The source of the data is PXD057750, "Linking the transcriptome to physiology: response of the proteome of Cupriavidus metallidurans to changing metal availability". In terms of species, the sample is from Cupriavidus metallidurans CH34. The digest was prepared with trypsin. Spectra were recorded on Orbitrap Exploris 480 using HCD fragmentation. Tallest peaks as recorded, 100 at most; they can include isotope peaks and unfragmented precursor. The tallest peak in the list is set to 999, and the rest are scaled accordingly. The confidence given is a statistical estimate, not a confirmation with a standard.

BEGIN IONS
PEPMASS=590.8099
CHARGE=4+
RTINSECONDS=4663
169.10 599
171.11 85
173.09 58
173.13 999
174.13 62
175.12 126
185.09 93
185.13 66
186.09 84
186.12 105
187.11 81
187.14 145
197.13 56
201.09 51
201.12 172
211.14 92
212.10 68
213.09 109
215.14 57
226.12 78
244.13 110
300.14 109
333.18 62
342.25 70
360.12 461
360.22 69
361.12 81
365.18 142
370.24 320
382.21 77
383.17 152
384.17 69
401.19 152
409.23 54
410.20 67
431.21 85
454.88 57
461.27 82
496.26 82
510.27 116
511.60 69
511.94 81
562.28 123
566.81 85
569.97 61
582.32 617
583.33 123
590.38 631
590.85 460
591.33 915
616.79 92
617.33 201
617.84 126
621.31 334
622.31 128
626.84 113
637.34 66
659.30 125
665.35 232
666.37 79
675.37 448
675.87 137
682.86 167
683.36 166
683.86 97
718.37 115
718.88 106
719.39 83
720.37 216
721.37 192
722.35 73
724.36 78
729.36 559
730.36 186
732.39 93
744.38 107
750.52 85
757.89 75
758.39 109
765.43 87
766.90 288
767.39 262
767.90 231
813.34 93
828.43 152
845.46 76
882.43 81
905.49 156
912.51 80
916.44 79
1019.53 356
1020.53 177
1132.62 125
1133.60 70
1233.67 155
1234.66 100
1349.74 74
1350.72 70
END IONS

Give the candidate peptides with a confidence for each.
1) KAGLPDM(ox)VPAMTINK(cam)VC(cam)GSGLK (prob. 0.90)

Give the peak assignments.
461.27: y5+ | 621.31: y6+ | 720.37: y7+ | 905.49: y8+ | 1019.53: y9+ | 510.27: y9++ | 1132.62: y10+ | 566.81: y10++ | 1233.67: y11+ | 617.33: y11++ | 682.86: y12++ | 718.37: y13++ | 766.90: y14++ | 511.60: y14+++ | 370.24: b4+ | 582.32: b6+ | 729.36: b7+ | 365.18: b7++ | 828.43: b8+ | 757.89: y14-H2O++ | 758.39: y14-NH3++ | 342.25: a4+ | 300.14: int PAM | 360.12: int PDM(ox) | 401.19: int PAMT | 361.12: int PDM(ox) 13C | 511.94: y14+++ 13C | 583.33: b6+ 13C | 622.31: y6+ 13C | 683.36: y12++ 13C | 683.86: y12++ 13C2 | 718.88: y13++ 13C | 719.39: y13++ 13C2 | 721.37: y7+ 13C | 730.36: b7+ 13C | 1020.53: y9+ 13C

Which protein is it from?
Acetyl-CoA acetyltransferase (Acetoacetyl-CoA thiolase) (phaA, Q1LNN6), residues 72 to 93.

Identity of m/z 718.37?
m/z 718.37 is y13++: the last 13 residues (AMTINKVCGSGLK), charge 2+.